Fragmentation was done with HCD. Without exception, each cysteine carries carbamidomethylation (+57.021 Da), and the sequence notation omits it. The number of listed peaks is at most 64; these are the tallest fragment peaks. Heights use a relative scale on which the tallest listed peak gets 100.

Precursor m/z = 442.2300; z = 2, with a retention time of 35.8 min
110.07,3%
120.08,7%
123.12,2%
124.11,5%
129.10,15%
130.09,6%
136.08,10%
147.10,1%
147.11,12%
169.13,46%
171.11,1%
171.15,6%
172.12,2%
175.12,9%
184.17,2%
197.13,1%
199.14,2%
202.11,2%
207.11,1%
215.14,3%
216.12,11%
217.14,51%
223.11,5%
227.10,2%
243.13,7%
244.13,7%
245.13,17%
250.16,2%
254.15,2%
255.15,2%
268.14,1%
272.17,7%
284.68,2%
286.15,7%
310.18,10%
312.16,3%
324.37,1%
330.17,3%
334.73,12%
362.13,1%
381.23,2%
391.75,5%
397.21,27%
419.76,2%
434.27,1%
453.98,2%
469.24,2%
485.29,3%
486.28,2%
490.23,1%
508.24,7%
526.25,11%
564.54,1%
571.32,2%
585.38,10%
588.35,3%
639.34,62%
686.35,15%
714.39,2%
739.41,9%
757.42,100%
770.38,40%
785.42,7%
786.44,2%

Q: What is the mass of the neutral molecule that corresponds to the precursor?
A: With 1.00728 as the proton mass, (m/z − 1.00728) × 2 = 882.445 Da.

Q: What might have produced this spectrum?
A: IMLESYK, probable, 90%

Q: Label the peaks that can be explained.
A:
y1-H2O 129.10
y1-NH3 130.09
imm. Y 136.08
y1 147.11
internal LE-CO 215.14
a2 217.14
internal LE 243.13
b2 245.13
y2 310.18
internal LES-H2O 312.16
internal LES 330.17
y3 397.21
y4-H2O 508.24
y4 526.25
y5 639.34
y6 770.38